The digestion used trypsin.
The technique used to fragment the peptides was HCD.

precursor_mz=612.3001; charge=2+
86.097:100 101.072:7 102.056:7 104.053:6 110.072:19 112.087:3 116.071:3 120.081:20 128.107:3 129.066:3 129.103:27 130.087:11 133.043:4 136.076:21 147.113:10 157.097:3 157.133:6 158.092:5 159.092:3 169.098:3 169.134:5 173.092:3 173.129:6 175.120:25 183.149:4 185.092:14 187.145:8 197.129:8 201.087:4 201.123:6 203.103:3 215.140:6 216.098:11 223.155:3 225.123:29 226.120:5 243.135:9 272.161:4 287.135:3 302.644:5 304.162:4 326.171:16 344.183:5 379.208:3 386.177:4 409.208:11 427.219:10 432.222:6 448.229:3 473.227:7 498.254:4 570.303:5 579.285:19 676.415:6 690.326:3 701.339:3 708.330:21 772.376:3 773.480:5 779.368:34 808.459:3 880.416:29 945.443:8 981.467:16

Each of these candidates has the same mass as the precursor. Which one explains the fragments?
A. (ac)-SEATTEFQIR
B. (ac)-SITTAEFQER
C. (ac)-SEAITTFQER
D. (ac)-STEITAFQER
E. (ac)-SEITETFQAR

(ac)-SITTAEFQER, listed as B.

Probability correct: 99%
Fragment assignments:
86.097,L/I immonium
779.368,y6
225.123,b2-H2O
880.416,y7
175.120,y1
708.330,y5
120.081,F immonium
579.285,y4
981.467,y8
326.171,b3-H2O
185.092,int TT-H2O
427.219,b4-H2O
243.135,b2
101.072,Q immonium
102.056,a1
432.222,y3
215.140,a2
158.092,y1-NH3
344.183,b3
304.162,y2
498.254,b5-H2O
201.087,int AE
690.326,y5-H2O
112.087,R-NH3 immonium
203.103,int TT
173.092,int TA
287.135,y2-NH3